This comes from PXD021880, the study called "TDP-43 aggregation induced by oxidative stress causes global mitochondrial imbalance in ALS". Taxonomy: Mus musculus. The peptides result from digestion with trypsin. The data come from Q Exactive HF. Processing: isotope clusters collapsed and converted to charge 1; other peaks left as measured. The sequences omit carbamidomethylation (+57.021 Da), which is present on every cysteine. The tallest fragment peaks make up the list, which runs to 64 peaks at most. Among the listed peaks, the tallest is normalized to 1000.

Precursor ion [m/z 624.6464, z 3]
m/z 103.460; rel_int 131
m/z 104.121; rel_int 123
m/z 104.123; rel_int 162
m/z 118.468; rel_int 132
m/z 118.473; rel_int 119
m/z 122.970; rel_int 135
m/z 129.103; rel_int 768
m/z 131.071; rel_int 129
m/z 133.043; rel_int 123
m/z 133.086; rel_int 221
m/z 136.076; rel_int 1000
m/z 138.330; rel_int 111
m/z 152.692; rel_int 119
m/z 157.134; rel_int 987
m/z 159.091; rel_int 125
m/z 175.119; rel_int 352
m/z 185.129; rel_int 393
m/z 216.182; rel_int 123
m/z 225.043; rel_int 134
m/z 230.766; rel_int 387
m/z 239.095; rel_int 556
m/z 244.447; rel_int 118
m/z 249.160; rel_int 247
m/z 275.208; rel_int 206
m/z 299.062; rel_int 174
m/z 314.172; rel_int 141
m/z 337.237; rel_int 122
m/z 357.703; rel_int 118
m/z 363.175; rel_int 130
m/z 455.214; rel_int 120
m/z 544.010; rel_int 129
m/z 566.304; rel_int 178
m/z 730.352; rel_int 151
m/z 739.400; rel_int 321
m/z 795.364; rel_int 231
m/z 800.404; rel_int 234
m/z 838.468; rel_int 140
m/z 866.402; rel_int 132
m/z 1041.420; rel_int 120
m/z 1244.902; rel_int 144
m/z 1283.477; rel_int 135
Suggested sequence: IAEVCCTSIVYATEKK
Confidence in the match: possible
Competing matches: LAEVCCTSIVYATEKK [possible]
Observed mass: 1870.917 Da
Marked peaks for the first candidate:
m/z 103.460; rel_int 131; assignment n/a
m/z 104.121; rel_int 123; assignment n/a
m/z 104.123; rel_int 162; assignment n/a
m/z 118.468; rel_int 132; assignment n/a
m/z 118.473; rel_int 119; assignment n/a
m/z 122.970; rel_int 135; assignment n/a
m/z 129.103; rel_int 768; assignment y1-18
m/z 131.071; rel_int 129; assignment n/a
m/z 133.043; rel_int 123; assignment imm C(cam)
m/z 133.086; rel_int 221; assignment n/a
m/z 136.076; rel_int 1000; assignment imm Y
m/z 138.330; rel_int 111; assignment n/a
m/z 152.692; rel_int 119; assignment n/a
m/z 157.134; rel_int 987; assignment a2
m/z 159.091; rel_int 125; assignment n/a
m/z 175.119; rel_int 352; assignment n/a
m/z 185.129; rel_int 393; assignment b2
m/z 216.182; rel_int 123; assignment n/a
m/z 225.043; rel_int 134; assignment n/a
m/z 230.766; rel_int 387; assignment n/a
m/z 239.095; rel_int 556; assignment n/a
m/z 244.447; rel_int 118; assignment n/a
m/z 249.160; rel_int 247; assignment n/a
m/z 275.208; rel_int 206; assignment y2
m/z 299.062; rel_int 174; assignment n/a
m/z 314.172; rel_int 141; assignment b3
m/z 337.237; rel_int 122; assignment n/a
m/z 357.703; rel_int 118; assignment n/a
m/z 363.175; rel_int 130; assignment n/a
m/z 455.214; rel_int 120; assignment n/a
m/z 544.010; rel_int 129; assignment n/a
m/z 566.304; rel_int 178; assignment n/a
m/z 730.352; rel_int 151; assignment y12^2
m/z 739.400; rel_int 321; assignment y6
m/z 795.364; rel_int 231; assignment n/a
m/z 800.404; rel_int 234; assignment n/a
m/z 838.468; rel_int 140; assignment y7
m/z 866.402; rel_int 132; assignment n/a
m/z 1041.420; rel_int 120; assignment n/a
m/z 1244.902; rel_int 144; assignment n/a
m/z 1283.477; rel_int 135; assignment n/a